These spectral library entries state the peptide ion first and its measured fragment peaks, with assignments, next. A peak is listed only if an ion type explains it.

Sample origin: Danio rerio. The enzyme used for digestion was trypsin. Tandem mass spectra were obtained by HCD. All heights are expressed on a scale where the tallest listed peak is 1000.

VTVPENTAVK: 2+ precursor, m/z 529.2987
959.53(69) = y9 isotope, 958.52(60) = y9, 857.47(159) = y8, 758.41(1000) = y7,
661.35(83) = y6, 612.30(122) = PENTAV internal, 532.31(103) = y5, 513.23(151) = PENTA internal,
442.19(52) = PENT internal, 379.71(399) = y7 2+, 341.15(96) = PEN internal, 326.17(56) = VPE internal,
282.18(154) = b3-H2O, 246.18(199) = y2, 227.10(78) = PE internal, 201.12(316) = b2,
183.11(451) = b2-H2O, 173.13(272) = a2, 147.11(414) = y1, 130.09(241) = y1-NH3,
129.10(323) = y1-H2O
Confidence in the match: very strong

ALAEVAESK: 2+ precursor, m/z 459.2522
733.37(656) = y7, 715.36(32) = y7-H2O, 662.34(189) = y6, 644.33(52) = y6-H2O,
533.29(236) = y5, 434.23(209) = y4, 371.19(73) = AEVA internal, 363.19(95) = y3,
345.18(91) = y3-H2O, 300.16(144) = AEV internal, 288.12(34) = AES internal, 256.17(58) = b3,
234.15(237) = y2, 229.12(31) = EV internal, 216.13(37) = y2-H2O, 201.12(43) = EV-CO internal,
201.09(182) = AE internal, 185.13(434) = b2, 173.09(82) = AE-CO internal, 171.11(44) = VA internal,
157.13(1000) = a2, 147.11(88) = y1, 130.09(48) = y1-NH3, 129.10(83) = y1-H2O,
102.06(65) = immonium E
Confidence in the match: very strong

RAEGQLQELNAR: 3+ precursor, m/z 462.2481
783.41(56) = b7, 730.39(359) = y6, 713.36(319) = y6-NH3, 655.35(275) = b6,
627.36(265) = a6, 602.33(681) = y5, 584.32(64) = y5-H2O, 542.27(1000) = b5,
525.24(59) = b5-NH3, 514.27(254) = a5, 473.28(394) = y4, 414.21(237) = b4,
360.20(209) = y3, 357.19(150) = b3, 356.69(85) = y6-H2O 2+, 343.17(87) = y3-NH3,
246.16(71) = y2, 186.09(79) = GQ internal, 175.12(198) = y1, 158.09(77) = y1-NH3
Confidence in the match: very strong